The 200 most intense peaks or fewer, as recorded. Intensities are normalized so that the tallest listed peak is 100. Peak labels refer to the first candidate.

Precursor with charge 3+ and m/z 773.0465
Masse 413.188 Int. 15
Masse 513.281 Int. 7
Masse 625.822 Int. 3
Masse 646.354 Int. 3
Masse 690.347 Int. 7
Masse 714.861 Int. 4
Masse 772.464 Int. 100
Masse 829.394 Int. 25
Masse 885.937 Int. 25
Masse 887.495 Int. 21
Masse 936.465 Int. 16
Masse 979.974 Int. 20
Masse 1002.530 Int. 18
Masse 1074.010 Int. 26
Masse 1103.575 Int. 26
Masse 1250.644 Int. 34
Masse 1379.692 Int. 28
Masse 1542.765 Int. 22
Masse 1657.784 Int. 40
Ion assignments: 1657.784 [y14], 1250.644 [y11], 1379.692 [y12], 1074.010 [y19++], 1103.575 [y10], 885.937 [y15++], 829.394 [y14++], 1542.765 [y13], 887.495 [y8], 979.974 [y17++], 1002.530 [y9], 936.465 [y16++], 690.347 [y12++], 625.822 [y11++]
Rank 1: AVSTSTIDYEFTDGGKEVELR
Probability: 99%
Bond coverage: 11 of 20
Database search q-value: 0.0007
Measured neutral mass: 2316.118 Da
Specificity: one end was not made by the enzyme
Order not fixed by the main ion series: A1-V2, S3-T4, G14-R21

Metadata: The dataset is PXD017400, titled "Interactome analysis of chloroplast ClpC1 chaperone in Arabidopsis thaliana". Origin (species): Arabidopsis thaliana. The digestion used trypsin. The measurements were made on Q Exactive.